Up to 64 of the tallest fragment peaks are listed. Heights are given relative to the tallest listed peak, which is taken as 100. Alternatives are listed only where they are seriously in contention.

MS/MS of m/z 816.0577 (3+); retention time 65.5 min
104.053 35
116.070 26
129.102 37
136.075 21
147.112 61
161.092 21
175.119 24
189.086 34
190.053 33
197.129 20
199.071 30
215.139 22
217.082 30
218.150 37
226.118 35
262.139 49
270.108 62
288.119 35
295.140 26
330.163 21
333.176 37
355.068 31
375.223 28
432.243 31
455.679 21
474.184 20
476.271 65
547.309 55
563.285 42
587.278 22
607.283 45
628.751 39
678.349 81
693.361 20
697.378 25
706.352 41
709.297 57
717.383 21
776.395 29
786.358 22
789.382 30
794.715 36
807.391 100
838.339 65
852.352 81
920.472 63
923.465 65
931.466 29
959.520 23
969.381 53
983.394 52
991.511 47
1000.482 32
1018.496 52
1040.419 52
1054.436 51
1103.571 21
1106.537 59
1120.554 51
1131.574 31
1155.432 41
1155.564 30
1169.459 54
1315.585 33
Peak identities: [(104.053, "imm(M)"), (129.102, "y1-H2O"), (147.112, "y1"), (161.092, "a2"), (189.086, "b2"), (218.150, "y2"), (295.140, "b5-H2O++"), (333.176, "y3"), (432.243, "y4"), (563.285, "y5"), (607.283, "b5"), (706.352, "b6"), (776.395, "y7"), (923.465, "y8"), (931.466, "b8"), (1000.482, "b9-H2O"), (1018.496, "b9"), (1131.574, "b10"), (1155.564, "y10"), (1315.585, "y11")]
Sequence: STDFRVPQSIC[+57.0215]TMFNVMVDAK [high]
Modified residues: carbamidomethylation on C11
Monoisotopic mass: 2445.1491 Da
Error: +0.9 ppm
Bonds covered: 14 of 20
Protein: Calcium-dependent secretion activator 1 (CADPS, Q9ULU8)
Order not shown by the fragments: S1-T2, D3-R5, P7-Q8, T12-M13, N15-V16

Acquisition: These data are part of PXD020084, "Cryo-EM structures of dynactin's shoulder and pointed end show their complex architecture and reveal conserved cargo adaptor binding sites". The sample was prepared from Homo sapiens. Structural study of the dynactin complex combining cryo-EM with crosslinking mass spectrometry to build models of the shoulder and pointed end. Purified dynactin was crosslinked with BS3, digested, and crosslinked peptides were enriched by strong cation exchange and size exclusion chromatography fractionation before LC-MS/MS; crosslinks support subunit assignment. Purified dynactin crosslinked with BS3, acetone precipitated, reduced, alkylated, Lys-C/trypsin digested; crosslinks enriched by SCX or peptide SEC fractionation; nanoLC on 50 cm EASY-Spray column, Orbitrap Fusion Lumos data-dependent acquisition. The proteins underwent trypsin digestion. Tandem mass spectra were obtained on Orbitrap Fusion Lumos.